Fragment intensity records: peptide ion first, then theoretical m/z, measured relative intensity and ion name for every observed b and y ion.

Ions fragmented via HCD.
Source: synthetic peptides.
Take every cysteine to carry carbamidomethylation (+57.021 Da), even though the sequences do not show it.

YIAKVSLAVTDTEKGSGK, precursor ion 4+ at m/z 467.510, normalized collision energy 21
```
147.1128 [3] (y(1))
277.1547 [14] (b(2))
341.1768 [2] (y(10)+++)
353.6901 [5] (y(7)++)
364.8559 [3] (y(11)+++)
388.2393 [3] (b(7)++)
411.2036 [3] (y(8)++)
423.7578 [3] (b(8)++)
461.7274 [25] (y(9)++)
507.2837 [5] (y(15)+++)
511.2617 [28] (y(10)++)
530.9614 [100] (y(16)+++)
546.7802 [28] (y(11)++)
568.6561 [25] (y(17)+++)
603.3223 [5] (y(12)++)
646.8383 [9] (y(13)++)
662.3872 [5] (b(6))
696.3745 [11] (y(14)++)
706.3730 [3] (y(7))
775.4713 [3] (b(7))
821.4000 [3] (y(8))
846.5084 [3] (b(8))
922.4476 [3] (y(9))
```

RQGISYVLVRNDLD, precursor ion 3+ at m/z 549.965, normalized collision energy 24
```
134.0448 [26] (y(1))
247.1288 [4] (y(2))
271.6559 [2] (b(5)++)
353.1876 [4] (b(6)++)
402.7218 [14] (b(7)++)
422.7298 [5] (y(7)++)
455.2725 [4] (b(4))
459.2638 [6] (b(8)++)
472.2640 [3] (y(8)++)
542.3045 [11] (b(5))
586.8486 [8] (b(10)++)
632.2998 [13] (y(5))
643.8701 [3] (b(11)++)
701.3835 [100] (b(12)++)
705.3679 [44] (b(6))
731.3682 [26] (y(6))
757.9255 [59] (b(13)++)
804.4363 [23] (b(7))
844.4523 [31] (y(7))
917.5203 [5] (b(8))
943.5208 [4] (y(8))
```

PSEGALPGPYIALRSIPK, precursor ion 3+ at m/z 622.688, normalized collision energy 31
```
147.1128 [6] (y(1))
185.0921 [21] (b(2))
244.1656 [66] (y(2))
314.1347 [8] (b(3))
371.1561 [6] (b(4))
392.7556 [1] (y(7)++)
442.1932 [17] (b(5))
444.2816 [2] (y(4))
449.2976 [2] (y(8)++)
555.2773 [23] (b(6))
579.3557 [14] (y(10)++)
600.3828 [3] (y(5))
607.8664 [9] (y(11)++)
656.3928 [100] (y(12)++)
709.3515 [11] (b(8))
712.9348 [17] (y(13)++)
748.4534 [2] (y(14)++)
755.4066 [4] (b(15)++)
776.9641 [12] (y(15)++)
784.5040 [22] (y(7))
811.9487 [2] (b(16)++)
841.4854 [11] (y(16)++)
885.0015 [16] (y(17)++)
897.5880 [11] (y(8))
969.4677 [5] (b(10))
1060.6514 [5] (y(9))
1157.7041 [6] (y(10))
1214.7256 [8] (y(11))
1311.7783 [30] (y(12))
```

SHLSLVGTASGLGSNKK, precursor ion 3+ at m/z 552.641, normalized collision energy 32
```
147.1128 [11] (y(1))
225.0982 [96] (b(2))
267.1557 [5] (y(5)++)
275.2078 [8] (y(2))
319.1870 [4] (b(6)++)
323.6978 [10] (y(6)++)
338.1823 [41] (b(3))
347.6978 [4] (b(7)++)
352.2085 [20] (y(7)++)
395.7245 [43] (y(8)++)
398.2216 [13] (b(8)++)
425.2143 [20] (b(4))
431.2431 [22] (y(9)++)
433.7402 [4] (b(9)++)
476.2827 [12] (y(4))
477.2562 [4] (b(10)++)
481.7669 [8] (y(10)++)
505.7669 [1] (b(11)++)
510.2776 [21] (y(11)++)
533.3042 [98] (y(5))
538.2984 [39] (b(5))
559.8118 [18] (y(12)++)
616.3539 [7] (y(13)++)
637.3668 [42] (b(6))
646.3882 [25] (y(6))
659.8699 [21] (y(14)++)
691.3572 [1] (b(15)++)
694.3882 [36] (b(7))
703.4097 [73] (y(7))
716.4119 [30] (y(15)++)
755.4046 [6] (b(16)++)
790.4418 [100] (y(8))
795.4359 [21] (b(8))
861.4789 [38] (y(9))
866.4730 [8] (b(9))
953.5051 [2] (b(10))
962.5266 [7] (y(10))
1010.5266 [9] (b(11))
1019.5480 [33] (y(11))
1118.6165 [6] (y(12))
1231.7004 [1] (y(13))
```

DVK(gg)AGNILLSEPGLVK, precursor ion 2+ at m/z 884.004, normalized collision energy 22
```
147.1128 [6] (y(1))
246.1812 [8] (y(2))
416.2867 [2] (y(4))
457.2405 [49] (b(3))
513.3395 [53] (y(5))
528.2776 [32] (b(4))
585.2991 [5] (b(5))
642.3821 [16] (y(6))
699.3420 [8] (b(6))
729.4141 [40] (y(7))
776.9565 [100] (y(14)++)
810.9514 [3] (b(15)++)
812.4261 [30] (b(7))
826.4907 [10] (y(15)++)
842.4982 [31] (y(8))
925.5101 [19] (b(8))
955.5823 [51] (y(9))
1038.5942 [27] (b(9))
1068.6664 [16] (y(10))
1125.6262 [9] (b(10))
1182.7092 [10] (y(11))
1239.7307 [52] (y(12))
1254.6688 [24] (b(11))
1310.7678 [69] (y(13))
1521.8271 [4] (b(14))
1620.8955 [3] (b(15))
```

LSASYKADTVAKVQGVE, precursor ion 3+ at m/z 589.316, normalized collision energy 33
```
148.0604 [100] (y(1))
201.1234 [30] (b(2))
247.1288 [10] (y(2))
272.1605 [2] (b(3))
304.1503 [1] (y(3))
359.1925 [3] (b(4))
432.2089 [11] (y(4))
465.7664 [7] (y(9)++)
518.7691 [2] (b(10)++)
522.2559 [2] (b(5))
523.2798 [2] (y(10)++)
531.2773 [6] (y(5))
622.8459 [10] (y(12)++)
650.3508 [3] (b(6))
659.3723 [17] (y(6))
667.8694 [2] (b(13)++)
704.3776 [8] (y(13)++)
721.3879 [6] (b(7))
730.4094 [24] (y(7))
731.8986 [15] (b(14)++)
747.8936 [5] (y(14)++)
760.4094 [8] (b(15)++)
783.4121 [12] (y(15)++)
809.9436 [10] (b(16)++)
826.9282 [20] (y(16)++)
829.4778 [5] (y(8))
836.4149 [11] (b(8))
930.5255 [5] (y(9))
937.4625 [8] (b(9))
1036.5310 [5] (b(10))
1045.5524 [6] (y(10))
1107.5681 [7] (b(11))
1116.5895 [8] (y(11))
1244.6844 [1] (y(12))
```

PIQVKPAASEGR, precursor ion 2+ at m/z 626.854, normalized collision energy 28
```
175.1190 [4] (y(1))
211.1441 [10] (b(2))
232.1404 [11] (y(2))
339.2027 [55] (b(3))
438.2711 [30] (b(4))
519.2521 [2] (y(5))
521.7856 [31] (y(10)++)
566.3661 [16] (b(5))
578.3276 [14] (y(11)++)
687.3420 [100] (y(7))
734.4559 [1] (b(7))
815.4370 [35] (y(8))
914.5054 [23] (y(9))
1021.5677 [3] (b(10))
1042.5640 [15] (y(10))
```